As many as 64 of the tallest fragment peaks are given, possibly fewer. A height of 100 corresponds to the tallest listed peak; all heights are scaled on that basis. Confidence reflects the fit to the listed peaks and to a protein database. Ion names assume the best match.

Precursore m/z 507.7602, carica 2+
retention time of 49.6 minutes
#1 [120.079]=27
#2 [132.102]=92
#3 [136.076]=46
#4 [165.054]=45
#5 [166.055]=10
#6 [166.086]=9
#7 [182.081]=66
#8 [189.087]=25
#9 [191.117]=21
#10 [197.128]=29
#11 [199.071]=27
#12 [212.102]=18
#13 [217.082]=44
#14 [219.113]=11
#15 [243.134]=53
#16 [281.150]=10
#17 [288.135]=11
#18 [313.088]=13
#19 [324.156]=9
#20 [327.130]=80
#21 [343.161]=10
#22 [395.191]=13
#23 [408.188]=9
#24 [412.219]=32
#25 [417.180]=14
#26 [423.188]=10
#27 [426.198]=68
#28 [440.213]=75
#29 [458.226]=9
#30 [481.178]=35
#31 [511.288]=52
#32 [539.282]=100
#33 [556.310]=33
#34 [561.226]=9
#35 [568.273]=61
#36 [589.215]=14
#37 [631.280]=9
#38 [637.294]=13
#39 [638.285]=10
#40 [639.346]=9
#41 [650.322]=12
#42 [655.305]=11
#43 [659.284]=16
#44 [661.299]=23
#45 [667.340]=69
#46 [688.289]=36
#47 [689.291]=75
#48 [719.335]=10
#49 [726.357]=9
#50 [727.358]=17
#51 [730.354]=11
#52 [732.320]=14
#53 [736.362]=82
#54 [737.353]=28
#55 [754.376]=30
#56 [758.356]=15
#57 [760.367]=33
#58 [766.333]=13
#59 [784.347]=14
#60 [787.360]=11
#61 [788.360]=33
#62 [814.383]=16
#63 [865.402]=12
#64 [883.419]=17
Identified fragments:
m/z 132.102: y1 +L
m/z 197.128: b2 +VP
m/z 426.198: b4 +ND
m/z 539.282: b5 +I
m/z 667.340: b6 +Q
m/z 754.376: b7 +S
m/z 883.419: b8 +E
m/z 243.134: y2-H2O
m/z 458.226: y4-H2O
m/z 408.188: b4-H2O
m/z 736.362: b7-H2O
m/z 737.353: b7-NH3
m/z 865.402: b8-H2O
m/z 511.288: a5
m/z 639.346: a6
m/z 327.130: internal PND
m/z 343.161: internal NDI
m/z 440.213: internal PNDI
m/z 568.273: internal PNDIQ
m/z 655.305: internal PNDIQS
Best candidate: VPNDIQSEL
Confidence: 98%
Modified residues: none
Calculated mass: 1013.5029 Da
Protein match: General transcription factor IIH subunit 1 (GTF2H1, P32780)
Organism: Homo sapiens
Neutral mass: 1013.506 Da
Order not shown by the fragments: V1-P2, N3-D4

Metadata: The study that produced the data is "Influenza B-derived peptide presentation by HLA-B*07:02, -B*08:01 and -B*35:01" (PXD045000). Sample: Homo sapiens. Sample conditions: strain: C1R.B*35:01; material: B-lymphoblastoid cells; genotype: transfected with HLA-B*35:01; treatment: uninfected; extract: HLA class I peptides immunopurified with W6/32 antibody; fraction: pool 5. Prep note: protease digestion skipped. MS used: Q Exactive.